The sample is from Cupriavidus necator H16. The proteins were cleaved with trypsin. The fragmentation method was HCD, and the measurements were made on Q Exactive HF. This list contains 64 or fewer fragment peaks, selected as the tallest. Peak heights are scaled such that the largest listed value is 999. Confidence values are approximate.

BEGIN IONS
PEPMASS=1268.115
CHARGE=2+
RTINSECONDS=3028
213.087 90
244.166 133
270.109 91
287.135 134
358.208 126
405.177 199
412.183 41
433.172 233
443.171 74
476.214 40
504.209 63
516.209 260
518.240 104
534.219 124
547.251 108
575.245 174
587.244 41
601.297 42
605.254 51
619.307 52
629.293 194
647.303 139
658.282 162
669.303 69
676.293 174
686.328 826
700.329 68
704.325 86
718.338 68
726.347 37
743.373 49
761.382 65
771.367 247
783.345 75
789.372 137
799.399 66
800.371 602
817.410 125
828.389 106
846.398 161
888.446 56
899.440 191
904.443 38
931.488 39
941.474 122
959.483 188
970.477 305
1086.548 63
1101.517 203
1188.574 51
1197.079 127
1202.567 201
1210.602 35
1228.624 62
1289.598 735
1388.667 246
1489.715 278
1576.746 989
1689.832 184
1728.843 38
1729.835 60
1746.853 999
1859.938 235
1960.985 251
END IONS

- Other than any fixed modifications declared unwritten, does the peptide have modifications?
  Yes. To report: carbamidomethylation on C22.

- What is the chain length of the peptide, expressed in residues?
  It has 25 residues.

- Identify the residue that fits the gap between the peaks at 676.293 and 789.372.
  The gap comes to 113.079. The residue that fits is leucine or isoleucine (L/I), residue mass 113.084.

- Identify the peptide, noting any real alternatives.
  AAPDGYTIGISTVSTMAVNPAC(cam)NPK [99%]

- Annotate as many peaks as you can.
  {"213.087": "int(PD)", "244.166": "y2", "270.109": "int(PDG)", "358.208": "y3", "412.183": "b5", "433.172": "int(PDGY)", "443.171": "int(NPAC(cam))", "518.240": "y4", "534.219": "int(PDGYT)", "547.251": "a6", "575.245": "b6", "647.303": "int(PDGYTI)", "658.282": "b7-H2O", "669.303": "y6-NH3", "676.293": "b7", "686.328": "y6", "761.382": "a8", "771.367": "b8-H2O", "783.345": "y7-NH3", "789.372": "b8", "800.371": "y7", "828.389": "b9-H2O", "846.398": "b9", "899.440": "y8", "931.488": "a10", "941.474": "b10-H2O", "959.483": "b10", "970.477": "y9", "1101.517": "y10", "1188.574": "y23-NH3++", "1197.079": "y23++", "1202.567": "y11", "1228.624": "b13-H2O", "1289.598": "y12", "1388.667": "y13", "1489.715": "y14", "1576.746": "y15", "1689.832": "y16", "1728.843": "y17-H2O", "1729.835": "y17-NH3", "1746.853": "y17", "1859.938": "y18", "1960.985": "y19"}

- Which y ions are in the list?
  y2, y3, y4, y6, y7, y8, y9, y10, y11, y12, y13, y14, y15, y16, y17, y18, y19 and y23.

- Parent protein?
  Probable extra-cytoplasmic solute receptor (H16_A0592, Q0KE31), residues 80 to 104.